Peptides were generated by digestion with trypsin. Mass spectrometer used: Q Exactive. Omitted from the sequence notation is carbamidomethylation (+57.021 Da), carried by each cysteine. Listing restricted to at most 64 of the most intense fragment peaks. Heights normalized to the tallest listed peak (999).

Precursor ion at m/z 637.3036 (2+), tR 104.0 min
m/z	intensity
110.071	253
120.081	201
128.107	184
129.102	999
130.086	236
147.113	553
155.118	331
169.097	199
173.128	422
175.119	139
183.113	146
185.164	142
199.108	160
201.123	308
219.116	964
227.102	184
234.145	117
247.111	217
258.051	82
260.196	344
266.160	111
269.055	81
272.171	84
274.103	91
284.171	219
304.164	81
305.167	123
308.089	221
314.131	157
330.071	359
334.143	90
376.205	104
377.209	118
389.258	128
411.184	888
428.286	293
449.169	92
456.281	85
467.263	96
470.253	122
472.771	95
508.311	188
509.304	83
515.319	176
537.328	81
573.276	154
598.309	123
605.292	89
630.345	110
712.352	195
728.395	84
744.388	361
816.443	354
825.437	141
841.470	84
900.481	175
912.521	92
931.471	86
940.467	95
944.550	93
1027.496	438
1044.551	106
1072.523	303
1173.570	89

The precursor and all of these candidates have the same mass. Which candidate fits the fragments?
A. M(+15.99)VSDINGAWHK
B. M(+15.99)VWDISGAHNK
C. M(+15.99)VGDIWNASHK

Answer: A
Matched b and y ions per candidate: 11 for A, 3 for B and 4 for C.

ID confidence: very high
What each peak is:
147.113: y1
284.171: y2
470.253: y3
598.309: y5
712.352: y6
825.437: y7
940.467: y8
1027.496: y9
247.111: b2
334.143: b3
449.169: b4
129.102: y1-H2O
130.086: y1-NH3
266.160: y2-H2O
183.113: b2-CH4SO
219.116: a2
110.071: imm. H